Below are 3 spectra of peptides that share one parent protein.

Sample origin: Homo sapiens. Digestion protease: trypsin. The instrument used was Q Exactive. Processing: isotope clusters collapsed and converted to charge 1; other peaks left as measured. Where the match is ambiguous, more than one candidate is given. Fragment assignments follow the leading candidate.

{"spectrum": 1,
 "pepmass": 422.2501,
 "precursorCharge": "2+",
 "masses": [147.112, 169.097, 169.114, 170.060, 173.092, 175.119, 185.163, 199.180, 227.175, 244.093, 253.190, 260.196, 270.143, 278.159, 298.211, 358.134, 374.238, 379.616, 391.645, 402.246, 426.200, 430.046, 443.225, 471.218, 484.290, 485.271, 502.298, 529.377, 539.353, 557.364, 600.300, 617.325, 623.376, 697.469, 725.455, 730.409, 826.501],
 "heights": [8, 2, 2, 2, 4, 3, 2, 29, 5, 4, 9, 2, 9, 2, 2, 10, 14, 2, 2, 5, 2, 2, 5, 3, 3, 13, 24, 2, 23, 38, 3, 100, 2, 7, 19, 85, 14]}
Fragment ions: 147.112 is y1 | 199.180 is a2 | 227.175 is b2 | 244.093 is int. DQ | 260.196 is y2 | 358.134 is int. DQGG | 374.238 is y4 | 485.271 is y5-NH3 | 502.298 is y5 | 600.300 is y6-NH3 | 617.325 is y6 | 730.409 is y7
Proposed peptides:
  ILDQGGLK | 99%

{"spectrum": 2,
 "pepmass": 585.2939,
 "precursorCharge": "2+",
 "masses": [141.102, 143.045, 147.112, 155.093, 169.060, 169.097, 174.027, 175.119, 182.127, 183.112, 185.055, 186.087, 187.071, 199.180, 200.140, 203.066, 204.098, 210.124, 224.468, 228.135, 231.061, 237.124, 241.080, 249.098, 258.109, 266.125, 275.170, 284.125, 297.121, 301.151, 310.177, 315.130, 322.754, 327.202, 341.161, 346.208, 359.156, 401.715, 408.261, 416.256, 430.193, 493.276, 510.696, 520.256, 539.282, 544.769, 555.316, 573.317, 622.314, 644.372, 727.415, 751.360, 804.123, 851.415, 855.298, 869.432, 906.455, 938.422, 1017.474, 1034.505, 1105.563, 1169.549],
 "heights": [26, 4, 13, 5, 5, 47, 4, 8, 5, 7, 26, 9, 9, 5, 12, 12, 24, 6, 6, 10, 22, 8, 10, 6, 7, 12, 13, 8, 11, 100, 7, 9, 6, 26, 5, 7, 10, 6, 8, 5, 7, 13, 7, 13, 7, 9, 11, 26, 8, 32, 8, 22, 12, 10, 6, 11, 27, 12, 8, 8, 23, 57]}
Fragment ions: 186.087 is y2-H2O | 187.071 is y2-NH3 | 200.140 is a2 | 204.098 is y2 | 210.124 is b2-H2O | 228.135 is b2 | 284.125 is y3-NH3 | 297.121 is int. EGQ-H2O | 301.151 is y3 | 310.177 is b3-NH3 | 315.130 is int. EGQ | 327.202 is b3 | 408.261 is b4-H2O | 430.193 is y4 | 555.316 is b5 | 869.432 is b8
Proposed peptides:
  QVVVEGQEPAN | 99%

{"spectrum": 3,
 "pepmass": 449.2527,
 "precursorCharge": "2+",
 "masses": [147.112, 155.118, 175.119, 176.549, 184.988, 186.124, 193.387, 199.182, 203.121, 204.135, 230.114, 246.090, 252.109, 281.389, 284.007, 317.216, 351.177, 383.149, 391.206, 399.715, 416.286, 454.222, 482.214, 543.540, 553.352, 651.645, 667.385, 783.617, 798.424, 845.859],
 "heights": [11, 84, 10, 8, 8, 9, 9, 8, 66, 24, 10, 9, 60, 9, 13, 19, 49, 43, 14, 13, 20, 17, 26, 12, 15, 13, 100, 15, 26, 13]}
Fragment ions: 147.112 is y1 | 186.124 is y2-H2O | 203.121 is a2 | 204.135 is y2 | 246.090 is int. MN | 252.109 is int. NH | 317.216 is y3 | 351.177 is int. NHV | 383.149 is int. MNH | 391.206 is y7-NH3²⁺ | 399.715 is y7²⁺ | 416.286 is y4 | 454.222 is a4 | 482.214 is b4 | 553.352 is y5 | 667.385 is y6 | 798.424 is y7
Proposed peptides:
  VMNHVLGK | 99%

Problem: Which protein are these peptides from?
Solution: Villin-1 (VIL1, P09327).

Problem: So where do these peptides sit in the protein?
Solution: VMNHVLGK (225-232), ILDQGGLK (287-294), QVVVEGQEPAN (583-593).

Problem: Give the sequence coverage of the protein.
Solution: That is 27 of 827 residues, so 3%.